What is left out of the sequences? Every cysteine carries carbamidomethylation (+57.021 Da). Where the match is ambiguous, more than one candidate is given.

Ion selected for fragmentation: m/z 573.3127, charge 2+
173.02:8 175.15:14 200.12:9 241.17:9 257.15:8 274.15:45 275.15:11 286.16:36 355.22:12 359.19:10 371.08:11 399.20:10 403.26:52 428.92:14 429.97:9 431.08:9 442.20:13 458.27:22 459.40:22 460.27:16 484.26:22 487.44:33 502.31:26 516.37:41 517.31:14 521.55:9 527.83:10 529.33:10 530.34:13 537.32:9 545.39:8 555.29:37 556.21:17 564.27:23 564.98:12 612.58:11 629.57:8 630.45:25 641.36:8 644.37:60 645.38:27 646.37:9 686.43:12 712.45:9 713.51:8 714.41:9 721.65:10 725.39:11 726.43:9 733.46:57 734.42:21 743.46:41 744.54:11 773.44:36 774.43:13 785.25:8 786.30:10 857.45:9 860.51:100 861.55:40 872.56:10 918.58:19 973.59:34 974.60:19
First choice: TAISEAGIEVR - very strong, 99%
Modified residues: none | Molecular formula: C48H84N14O18 | Calculated mass: 1144.6088 Da | Organism: Cutibacterium granulosum | Order not shown by the fragments: T1-A2, A6-G7
Ions assigned: b2 173.02; y1 175.15; y2-NH3 257.15; y2 274.15; b3 286.16; b4-H2O 355.22; y3 403.26; b5-H2O 484.26; y9^2 487.44; b5 502.31; y4 516.37; y4 13C 517.31; a6 545.39; b6-H2O 555.29; b6-H2O 13C 556.21; p-H2O^2 564.27; b7 630.45; y6 644.37; y6 13C 645.38; b8-H2O 725.39; b8 743.46; b8 13C 744.54; y7 773.44; y7 13C 774.43; y8 860.51; y8 13C 861.55; b9 872.56; y9 973.59; y9 13C 974.60

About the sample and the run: This one is from Cutibacterium granulosum DSM 20700. The peptides result from digestion with trypsin. Spectra from Orbitrap Fusion Lumos, fragmentation method CID. Fragment m/z values are accurate only to about 0.5.